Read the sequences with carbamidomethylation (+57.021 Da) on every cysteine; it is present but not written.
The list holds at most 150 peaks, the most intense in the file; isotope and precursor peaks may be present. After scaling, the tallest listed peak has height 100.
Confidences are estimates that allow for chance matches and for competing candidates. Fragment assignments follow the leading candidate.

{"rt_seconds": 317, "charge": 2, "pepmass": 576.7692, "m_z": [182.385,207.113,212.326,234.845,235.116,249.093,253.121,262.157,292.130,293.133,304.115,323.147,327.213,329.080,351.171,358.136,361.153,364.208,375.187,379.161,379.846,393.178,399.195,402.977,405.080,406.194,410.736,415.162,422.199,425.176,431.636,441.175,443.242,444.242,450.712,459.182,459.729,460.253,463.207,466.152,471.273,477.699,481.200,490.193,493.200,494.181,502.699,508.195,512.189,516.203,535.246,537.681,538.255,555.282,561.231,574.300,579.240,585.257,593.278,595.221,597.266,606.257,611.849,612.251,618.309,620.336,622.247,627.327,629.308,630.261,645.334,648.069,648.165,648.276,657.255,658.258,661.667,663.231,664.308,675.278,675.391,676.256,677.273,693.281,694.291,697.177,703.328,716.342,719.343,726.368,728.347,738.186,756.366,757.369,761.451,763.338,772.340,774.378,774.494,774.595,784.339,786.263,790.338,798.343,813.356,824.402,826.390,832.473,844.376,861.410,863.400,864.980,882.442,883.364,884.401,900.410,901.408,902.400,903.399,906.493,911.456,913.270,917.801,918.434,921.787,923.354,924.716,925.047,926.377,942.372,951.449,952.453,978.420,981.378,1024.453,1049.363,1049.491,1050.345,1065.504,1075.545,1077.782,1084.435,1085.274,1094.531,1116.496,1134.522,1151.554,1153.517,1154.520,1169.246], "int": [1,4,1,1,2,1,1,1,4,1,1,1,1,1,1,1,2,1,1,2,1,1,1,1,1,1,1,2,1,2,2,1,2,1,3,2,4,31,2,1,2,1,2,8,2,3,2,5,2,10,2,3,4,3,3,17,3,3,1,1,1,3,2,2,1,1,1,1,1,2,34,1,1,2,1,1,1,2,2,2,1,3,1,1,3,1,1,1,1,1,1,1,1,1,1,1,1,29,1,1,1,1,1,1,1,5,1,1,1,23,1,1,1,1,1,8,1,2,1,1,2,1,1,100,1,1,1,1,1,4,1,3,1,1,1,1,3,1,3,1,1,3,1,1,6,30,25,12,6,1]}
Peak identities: 918.434 y9, 645.334 y6, 460.253 y4, 774.378 y7, 861.410 y8, 574.300 y5, 900.410 y9-H2O, 490.193 b5-H2O, 508.195 b5, 292.130 b3, 207.113 a2, 579.240 b6, 1065.504 y10, 450.712 y9-H2O^2, 676.256 b7-NH3, 561.231 b6-H2O, 361.153 b4-H2O, 675.278 b7-H2O, 379.161 b4, 293.133 b3+i, 772.340 b8-H2O, 693.281 b7, 901.408 y9-H2O+i, 756.366 y7-H2O, 422.199 y8-H2O^2, 262.157 y2, 844.376 y8-NH3, 790.338 b8, 627.327 y6-H2O, 757.369 y7-H2O+i, 978.420 b10
Matches:
* SFGSEANPTSR, 99%
PTMs: none
Formula: C47H73N15O19
Theoretical neutral mass: 1151.5207 Da
Explained intensity: 56%
Bonds covered: 10 of 10
Observed mass: 1151.524 Da
Order taken from the database: none

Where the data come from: This sample is of Phytophthora nicotianae origin. Sample details: material: zoospore flagella membrane fraction; time: zoospore stage; medium: V8 liquid medium, then 2% water agar for 7 days, zoospores released in water; extract: membrane-enriched (Mem-PER), SDS-PAGE gel band in-gel tryptic digest. Cleaved with trypsin. Instrument for these spectra: timsTOF Pro.